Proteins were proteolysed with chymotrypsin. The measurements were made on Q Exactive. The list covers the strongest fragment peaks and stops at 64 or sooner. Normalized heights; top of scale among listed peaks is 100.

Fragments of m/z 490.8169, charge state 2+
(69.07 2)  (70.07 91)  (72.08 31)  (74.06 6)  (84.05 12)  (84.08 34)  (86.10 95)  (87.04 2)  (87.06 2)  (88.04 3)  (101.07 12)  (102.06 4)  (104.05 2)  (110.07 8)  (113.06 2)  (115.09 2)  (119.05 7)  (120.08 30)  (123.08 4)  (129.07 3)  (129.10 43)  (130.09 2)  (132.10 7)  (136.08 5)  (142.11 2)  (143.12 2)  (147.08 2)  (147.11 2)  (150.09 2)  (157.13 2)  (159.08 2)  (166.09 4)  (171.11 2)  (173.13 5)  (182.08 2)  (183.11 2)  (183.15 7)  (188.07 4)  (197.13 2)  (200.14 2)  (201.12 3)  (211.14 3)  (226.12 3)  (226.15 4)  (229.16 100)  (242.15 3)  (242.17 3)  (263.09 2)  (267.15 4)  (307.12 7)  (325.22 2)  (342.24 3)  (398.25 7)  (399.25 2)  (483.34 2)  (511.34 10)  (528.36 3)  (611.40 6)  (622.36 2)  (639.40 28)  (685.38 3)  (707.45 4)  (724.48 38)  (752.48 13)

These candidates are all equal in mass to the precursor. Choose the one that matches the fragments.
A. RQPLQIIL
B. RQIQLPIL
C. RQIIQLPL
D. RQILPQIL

C
Series b and y, matched ions: 1 for A, 4 for B, 7 for C and 3 for D.

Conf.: 99%
Peak assignments:
132.10,y1
229.16,y2
342.24,y3
398.25,b3
511.34,b4
639.40,b5
752.48,b6
211.14,y2-H2O
622.36,b5-NH3
483.34,a4
611.40,a5
724.48,a6
242.15,internal QI
70.07,imm(P)
84.05,imm(Q-NH3)
86.10,imm(L/I)
101.07,imm(Q)